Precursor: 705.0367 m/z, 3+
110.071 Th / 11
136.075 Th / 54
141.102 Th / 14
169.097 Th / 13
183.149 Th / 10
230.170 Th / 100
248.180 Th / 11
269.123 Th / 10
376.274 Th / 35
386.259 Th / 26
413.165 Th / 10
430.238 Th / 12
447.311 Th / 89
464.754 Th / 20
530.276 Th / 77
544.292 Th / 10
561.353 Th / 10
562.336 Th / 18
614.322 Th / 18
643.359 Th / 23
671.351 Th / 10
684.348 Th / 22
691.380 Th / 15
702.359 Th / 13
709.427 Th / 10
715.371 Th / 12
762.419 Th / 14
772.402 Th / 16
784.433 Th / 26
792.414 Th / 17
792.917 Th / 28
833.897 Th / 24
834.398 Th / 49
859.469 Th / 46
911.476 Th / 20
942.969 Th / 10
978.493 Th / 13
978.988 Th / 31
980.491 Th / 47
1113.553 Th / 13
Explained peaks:
y(1): 376.274
y(2): 447.311
y(3): 562.336
y(4): 691.380
y(5): 762.419
y(6): 859.469
y(6) 2+: 430.238
y(9) 2+: 671.351
y(11) 2+: 792.414
b(3): 530.276
b(4): 643.359
b(5): 772.402
b(6) 2+: 464.754
b(12) 2+: 833.897
b(6)-NH3: 911.476
internal-PA-CO: 141.102
internal-PA: 169.097
internal-PAED: 413.165
immonium Y: 136.075
tag ion: 230.170
y(11) 2+ isotope: 792.917
Possible identities: {"(+229.16)-GQDIERYYPAEDAK(+229.16)": 0.99}
Mods: a TMT 6/10/11-plex tag on the N-terminus and a TMT 6/10/11-plex tag on K14
Theoretical neutral mass: 2112.0893 Da
Precursor mass error: -0.5 ppm
Intensity explained: 65%
Measured neutral mass: 2112.088 Da

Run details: Peptides were generated by digestion with trypsin.